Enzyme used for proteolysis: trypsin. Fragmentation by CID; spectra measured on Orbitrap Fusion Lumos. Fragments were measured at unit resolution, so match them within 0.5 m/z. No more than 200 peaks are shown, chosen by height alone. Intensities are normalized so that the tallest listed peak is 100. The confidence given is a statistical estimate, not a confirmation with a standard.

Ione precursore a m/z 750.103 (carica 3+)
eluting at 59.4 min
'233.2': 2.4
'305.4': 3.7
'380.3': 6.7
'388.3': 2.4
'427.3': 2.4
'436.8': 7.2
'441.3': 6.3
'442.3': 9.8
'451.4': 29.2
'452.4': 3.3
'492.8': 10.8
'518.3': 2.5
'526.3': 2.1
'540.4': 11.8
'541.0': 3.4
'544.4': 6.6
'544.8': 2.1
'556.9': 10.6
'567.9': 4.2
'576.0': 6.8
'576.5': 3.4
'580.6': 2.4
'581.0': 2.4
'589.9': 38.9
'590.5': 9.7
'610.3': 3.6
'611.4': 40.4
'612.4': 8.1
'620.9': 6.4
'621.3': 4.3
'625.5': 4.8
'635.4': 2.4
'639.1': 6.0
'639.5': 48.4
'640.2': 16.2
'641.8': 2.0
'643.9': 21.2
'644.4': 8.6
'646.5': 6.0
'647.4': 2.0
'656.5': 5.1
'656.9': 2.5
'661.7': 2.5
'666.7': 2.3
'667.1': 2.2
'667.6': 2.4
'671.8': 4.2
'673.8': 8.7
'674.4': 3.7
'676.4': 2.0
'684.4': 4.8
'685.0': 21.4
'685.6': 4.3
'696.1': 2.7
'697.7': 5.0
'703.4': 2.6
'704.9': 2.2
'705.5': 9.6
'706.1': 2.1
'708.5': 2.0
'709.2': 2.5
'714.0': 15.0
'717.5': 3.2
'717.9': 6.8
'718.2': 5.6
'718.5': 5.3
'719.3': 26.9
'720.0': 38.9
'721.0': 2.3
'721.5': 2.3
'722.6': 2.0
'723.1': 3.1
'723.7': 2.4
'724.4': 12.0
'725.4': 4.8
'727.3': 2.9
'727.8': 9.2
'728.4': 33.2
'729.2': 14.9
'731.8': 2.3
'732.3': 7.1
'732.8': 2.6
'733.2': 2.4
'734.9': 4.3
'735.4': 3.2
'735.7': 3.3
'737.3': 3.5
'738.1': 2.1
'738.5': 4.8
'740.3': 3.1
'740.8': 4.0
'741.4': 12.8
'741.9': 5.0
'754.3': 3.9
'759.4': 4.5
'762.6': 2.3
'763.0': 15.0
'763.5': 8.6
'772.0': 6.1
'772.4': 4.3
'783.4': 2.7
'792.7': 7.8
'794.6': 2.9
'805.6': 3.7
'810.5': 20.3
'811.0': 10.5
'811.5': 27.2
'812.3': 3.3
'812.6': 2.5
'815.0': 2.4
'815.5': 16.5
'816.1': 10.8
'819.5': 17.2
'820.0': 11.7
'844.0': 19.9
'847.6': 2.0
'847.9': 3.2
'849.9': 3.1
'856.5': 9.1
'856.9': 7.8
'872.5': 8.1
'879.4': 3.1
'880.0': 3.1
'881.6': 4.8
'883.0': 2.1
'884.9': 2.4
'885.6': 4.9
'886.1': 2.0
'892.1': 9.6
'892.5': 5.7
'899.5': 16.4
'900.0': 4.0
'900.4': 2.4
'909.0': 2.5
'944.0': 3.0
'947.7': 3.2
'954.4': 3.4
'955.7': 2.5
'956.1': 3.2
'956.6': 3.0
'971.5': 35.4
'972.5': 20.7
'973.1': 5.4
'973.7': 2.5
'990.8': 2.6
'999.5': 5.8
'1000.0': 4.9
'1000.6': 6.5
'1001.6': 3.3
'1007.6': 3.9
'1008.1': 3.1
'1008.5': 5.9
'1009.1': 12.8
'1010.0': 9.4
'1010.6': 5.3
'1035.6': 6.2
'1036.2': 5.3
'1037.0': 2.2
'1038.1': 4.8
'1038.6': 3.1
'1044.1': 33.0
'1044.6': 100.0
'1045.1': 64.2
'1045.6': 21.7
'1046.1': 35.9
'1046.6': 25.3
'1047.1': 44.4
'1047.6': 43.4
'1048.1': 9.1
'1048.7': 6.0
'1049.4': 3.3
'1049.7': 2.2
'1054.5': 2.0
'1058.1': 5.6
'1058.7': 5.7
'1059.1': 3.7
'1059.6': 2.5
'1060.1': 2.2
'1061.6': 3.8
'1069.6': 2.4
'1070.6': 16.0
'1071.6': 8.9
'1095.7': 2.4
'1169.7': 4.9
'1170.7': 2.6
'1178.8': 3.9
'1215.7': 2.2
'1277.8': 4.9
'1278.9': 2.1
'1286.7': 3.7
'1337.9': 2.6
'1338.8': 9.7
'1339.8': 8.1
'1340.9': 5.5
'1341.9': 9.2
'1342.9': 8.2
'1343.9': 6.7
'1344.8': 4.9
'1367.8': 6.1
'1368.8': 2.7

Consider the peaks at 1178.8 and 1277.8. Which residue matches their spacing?
The gap amounts to 99.0; the matching residue is valine (V) at residue mass 99.1.

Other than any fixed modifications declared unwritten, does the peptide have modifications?
Yes, namely a TMTpro tag on the N-terminus, a TMTpro tag on K2, carbamidomethylation on C8, carbamidomethylation on C11 and a TMTpro tag on K12.

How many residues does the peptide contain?
The peptide is 12 residues long.

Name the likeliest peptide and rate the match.
1. [TMTpro]-GK[TMTpro]SPTVVC[Carbamidomethyl]SLC[Carbamidomethyl]K[TMTpro] (almost certain, 99%)

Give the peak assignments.
y1 +K[TMTpro] (451.4), y2 +C[Carbamidomethyl] (611.4), y3 +L (724.4), y4 +S (811.5), y5 +C[Carbamidomethyl] (971.5), y6 +V (1070.6), y7 +V (1169.7), y9 +PT (1367.8), y10^2 +S (727.8), b2 +[TMTpro]-GK[TMTpro] (794.6), b3 +S (881.6), b5^2 +PT (540.4), b6 +V (1178.8), b6^2 (589.9), b7 +V (1277.8), b7^2 (639.5), b9^2 +C[Carbamidomethyl]S (763.0), b10^2 +L (819.5), b11^2 +C[Carbamidomethyl] (899.5), b10-H2O^2 (810.5), y1+i (452.4), y2+i (612.4), y3+i (725.4), y4+i (812.3), y5+i (972.5), y6+i (1071.6), y7+i (1170.7), b7+i (1278.9), y9+i (1368.8)

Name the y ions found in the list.
y1, y2, y3, y4, y5, y6, y7, y9 and y10.

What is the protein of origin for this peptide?
Terminal uridylyltransferase 7 (TUT7, Q5VYS8), residues 958 to 969.

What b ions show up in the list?
b2, b3, b5, b6, b7, b9, b10 and b11.

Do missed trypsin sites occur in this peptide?
Count: 1. Location: after K2.